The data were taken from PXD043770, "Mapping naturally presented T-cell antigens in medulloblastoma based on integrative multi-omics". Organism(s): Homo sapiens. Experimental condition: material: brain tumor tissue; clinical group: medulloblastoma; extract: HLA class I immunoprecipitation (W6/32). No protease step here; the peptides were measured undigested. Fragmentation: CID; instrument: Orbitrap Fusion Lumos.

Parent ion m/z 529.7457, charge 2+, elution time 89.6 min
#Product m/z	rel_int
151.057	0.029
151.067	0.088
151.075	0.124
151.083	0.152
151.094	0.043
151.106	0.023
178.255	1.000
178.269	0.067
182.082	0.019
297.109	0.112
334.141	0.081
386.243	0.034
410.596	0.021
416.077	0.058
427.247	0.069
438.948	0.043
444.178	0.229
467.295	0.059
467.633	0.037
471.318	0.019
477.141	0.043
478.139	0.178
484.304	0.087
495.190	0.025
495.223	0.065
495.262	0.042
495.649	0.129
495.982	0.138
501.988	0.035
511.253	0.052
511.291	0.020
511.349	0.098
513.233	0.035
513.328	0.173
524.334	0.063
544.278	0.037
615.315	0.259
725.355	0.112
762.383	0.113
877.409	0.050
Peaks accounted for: y_1 182.082 | y_2 297.109 | y_3 444.178 | y_6 725.355 | b_3 334.141 | b_5 544.278 | b_6 615.315 | b_7 762.383 | b_8 877.409
ID: DAFPLAFDY, 0.99
PTMs: none | Monoisotopic mass: 1057.4757 Da | Precursor mass error: +1.1 ppm | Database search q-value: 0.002 | From protein: RNA exonuclease 1 homolog (REXO1, Q8N1G1) | Taxon: Homo sapiens | Stretches of unproven order: D1-F3, P4-L5